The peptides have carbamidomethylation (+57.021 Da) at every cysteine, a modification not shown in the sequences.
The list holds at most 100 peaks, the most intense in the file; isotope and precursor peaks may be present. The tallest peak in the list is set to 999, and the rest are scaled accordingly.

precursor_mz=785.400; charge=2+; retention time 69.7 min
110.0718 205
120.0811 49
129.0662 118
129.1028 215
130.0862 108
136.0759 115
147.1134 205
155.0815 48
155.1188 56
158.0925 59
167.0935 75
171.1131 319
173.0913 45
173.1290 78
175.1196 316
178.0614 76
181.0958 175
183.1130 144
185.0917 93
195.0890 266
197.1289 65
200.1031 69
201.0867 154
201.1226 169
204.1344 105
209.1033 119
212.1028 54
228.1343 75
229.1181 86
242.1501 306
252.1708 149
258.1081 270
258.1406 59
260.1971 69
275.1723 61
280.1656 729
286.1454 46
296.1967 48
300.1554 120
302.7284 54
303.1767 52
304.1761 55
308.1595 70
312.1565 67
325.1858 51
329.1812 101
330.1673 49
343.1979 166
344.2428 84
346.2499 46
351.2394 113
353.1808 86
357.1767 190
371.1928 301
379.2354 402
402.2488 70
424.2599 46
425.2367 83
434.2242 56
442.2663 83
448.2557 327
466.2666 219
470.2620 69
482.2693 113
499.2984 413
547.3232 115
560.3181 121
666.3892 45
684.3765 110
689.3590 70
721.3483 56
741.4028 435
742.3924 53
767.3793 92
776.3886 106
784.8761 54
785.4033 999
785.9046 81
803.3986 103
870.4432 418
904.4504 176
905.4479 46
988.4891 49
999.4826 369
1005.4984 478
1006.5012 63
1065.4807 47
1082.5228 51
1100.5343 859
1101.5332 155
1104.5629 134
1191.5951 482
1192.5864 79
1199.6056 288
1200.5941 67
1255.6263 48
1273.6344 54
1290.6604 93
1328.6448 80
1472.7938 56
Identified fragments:
| m/z | ion |
|---|---|
| 175.1196 | y1+ +R |
| 402.2488 | y3+ +NI |
| 499.2984 | y4+ +P |
| 684.3765 | y6+ +GQ |
| 741.4028 | y7+ +G |
| 870.4432 | y8+ +E |
| 999.4826 | y9+ +E |
| 1100.5343 | y10+ +T |
| 1199.6056 | y11+ +V |
| 1328.6448 | y12+ +E |
| 171.1131 | b2+ +LG |
| 242.1501 | b3+ +A |
| 371.1928 | b4+ +E |
| 470.2620 | b5+ +V |
| 158.0925 | y1-NH3+ |
| 482.2693 | y4-NH3+ |
| 1082.5228 | y10-H2O+ |
| 353.1808 | b4-H2O+ |
| 343.1979 | a4+ |
| 442.2663 | a5+ |
| 776.3886 | p-H2O++ |
| 785.4033 | p++ |
| 258.1081 | int GAE |
| 300.1554 | int AEV |
| 312.1565 | int EVT-H2O |
| 325.1858 | int PNI |
| 330.1673 | int EVT |
| 357.1767 | int GAEV |
| 785.9046 | p++ iso1 |
| 1101.5332 | y10+ iso1 |
Likeliest peptide: LGAEVTEEGGQPNIR
Match confidence: confident, 99%
Other candidates: none
Modified residues: none; Intensity explained: 45%

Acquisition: The study covers Caenorhabditis elegans and Homo sapiens. The protease used was trypsin. Instrument: Q Exactive HF (fragmentation by HCD).